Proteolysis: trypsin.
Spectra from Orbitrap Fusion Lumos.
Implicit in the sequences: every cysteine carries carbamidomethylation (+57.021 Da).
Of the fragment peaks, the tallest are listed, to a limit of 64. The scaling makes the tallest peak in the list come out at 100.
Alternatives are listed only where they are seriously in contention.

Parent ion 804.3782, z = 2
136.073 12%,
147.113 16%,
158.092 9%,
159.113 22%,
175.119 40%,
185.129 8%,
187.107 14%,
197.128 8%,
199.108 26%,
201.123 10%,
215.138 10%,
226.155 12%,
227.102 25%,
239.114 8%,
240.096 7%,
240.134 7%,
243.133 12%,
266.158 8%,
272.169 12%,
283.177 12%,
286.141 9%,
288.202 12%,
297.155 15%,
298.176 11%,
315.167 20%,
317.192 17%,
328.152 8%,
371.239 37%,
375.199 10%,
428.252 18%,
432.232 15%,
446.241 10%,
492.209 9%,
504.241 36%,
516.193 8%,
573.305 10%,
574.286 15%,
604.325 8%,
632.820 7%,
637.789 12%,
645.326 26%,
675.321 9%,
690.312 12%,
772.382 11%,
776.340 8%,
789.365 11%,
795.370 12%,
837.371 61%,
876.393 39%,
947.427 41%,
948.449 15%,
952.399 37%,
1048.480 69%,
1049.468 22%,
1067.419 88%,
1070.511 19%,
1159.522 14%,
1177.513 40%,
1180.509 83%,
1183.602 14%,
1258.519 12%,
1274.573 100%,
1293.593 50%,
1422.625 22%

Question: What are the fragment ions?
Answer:
- y1, 175.119
- y3, 432.232
- y5, 675.321
- y6, 789.365
- y7, 876.393
- y8, 947.427
- y9, 1048.480
- y10, 1177.513
- y11, 1274.573
- y11(2+), 637.789
- b2, 187.107
- y1-NH3, 158.092
- a2, 159.113
- precursor-H2O(2+), 795.370
- internal PET, 328.152

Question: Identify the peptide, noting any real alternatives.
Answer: SVFPETASNNEWAR
ID confidence: confident
Other candidates: -

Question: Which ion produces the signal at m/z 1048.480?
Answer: That's y9 at m/z 1048.480, in other words the last 9 residues (TASNNEWAR), charge 1+.

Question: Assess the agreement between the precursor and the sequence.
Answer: Calculated m/z: 804.3761; error: +2.6 ppm.

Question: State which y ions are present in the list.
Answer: y1, y3, y5, y6, y7, y8, y9, y10 and y11.

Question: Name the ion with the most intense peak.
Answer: The identity of the m/z 1274.573 peak is y11: the last 11 residues (PETASNNEWAR), charge 1+.